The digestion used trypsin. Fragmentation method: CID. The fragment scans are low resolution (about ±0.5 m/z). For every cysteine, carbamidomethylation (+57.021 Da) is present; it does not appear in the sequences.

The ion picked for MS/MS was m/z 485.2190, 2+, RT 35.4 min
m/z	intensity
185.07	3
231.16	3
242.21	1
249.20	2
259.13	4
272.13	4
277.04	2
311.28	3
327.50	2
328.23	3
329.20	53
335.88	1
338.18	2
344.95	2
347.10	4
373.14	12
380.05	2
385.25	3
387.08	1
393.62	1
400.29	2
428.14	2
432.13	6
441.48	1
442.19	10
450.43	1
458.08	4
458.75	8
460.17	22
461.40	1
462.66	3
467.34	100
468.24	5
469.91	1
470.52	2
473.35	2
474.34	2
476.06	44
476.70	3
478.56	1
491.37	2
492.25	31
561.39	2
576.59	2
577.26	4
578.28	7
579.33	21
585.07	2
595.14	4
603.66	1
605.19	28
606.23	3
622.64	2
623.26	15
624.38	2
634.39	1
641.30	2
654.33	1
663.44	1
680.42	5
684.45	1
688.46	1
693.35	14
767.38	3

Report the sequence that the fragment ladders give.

The precursor at m/z 485.2190 with charge 2+ has a neutral mass of 968.423 Da.

Take water plus a proton (19.018) as the start and read the y series from the C-terminus:
y ion 185.07: +166.05 = an open gap
y ion 272.13: +87.06 = S
y ion 329.20: +57.07 = G
y ion 492.25: +163.05 = Y
y ion 579.33: +87.08 = S
y ion 693.35: +114.02 = N
Interval from the last y ion to the full peptide (MH+): 276.08 = possibly E + F, or E + M(+15.99), or L/I + Y

These steps get as far as {276.08}NSYGS{166.05}, leaving the gaps open.

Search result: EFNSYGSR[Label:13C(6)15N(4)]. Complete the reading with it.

The gap of 276.08 is EF, calculated 276.111.
The gap of 166.05 is R[Label:13C(6)15N(4)], calculated 166.109.
Its calculated mass is 968.423 Da, and the precursor gives 968.423.

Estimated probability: 99%
Labelled peaks: {"185.07": "y1+", "259.13": "b2-H2O+", "272.13": "y2+", "311.28": "y3-H2O+", "329.20": "y3+", "373.14": "b3-H2O+", "460.17": "b4-H2O+", "474.34": "y4-H2O+", "476.06": "precursor-H2O++", "492.25": "y4+", "579.33": "y5+", "623.26": "b5-H2O+", "624.38": "b5-H2O+ iso1", "693.35": "y6+", "767.38": "b7-H2O+"}